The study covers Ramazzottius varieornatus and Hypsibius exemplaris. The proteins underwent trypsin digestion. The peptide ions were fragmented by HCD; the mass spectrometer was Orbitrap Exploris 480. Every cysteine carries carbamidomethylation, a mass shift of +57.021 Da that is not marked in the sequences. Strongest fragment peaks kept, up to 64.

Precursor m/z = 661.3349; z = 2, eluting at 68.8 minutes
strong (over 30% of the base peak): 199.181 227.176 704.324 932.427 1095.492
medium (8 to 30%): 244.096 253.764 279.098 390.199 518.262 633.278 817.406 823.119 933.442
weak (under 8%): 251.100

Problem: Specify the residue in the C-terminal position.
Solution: Lysine (K)

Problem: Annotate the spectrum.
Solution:
- y4, 390.199
- y5 +Q, 518.262
- y6 +D, 633.278
- y7 +A, 704.324
- y8 +L, 817.406
- y9 +D, 932.427
- y10 +Y, 1095.492
- b2 +LI, 227.176
- a2, 199.181
- YD internal, 279.098

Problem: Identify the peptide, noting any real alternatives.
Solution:
  LIYDLADQGGEK 0.99

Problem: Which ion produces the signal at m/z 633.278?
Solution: m/z 633.278 corresponds to y6, i.e. the last 6 residues (DQGGEK), charge 1+.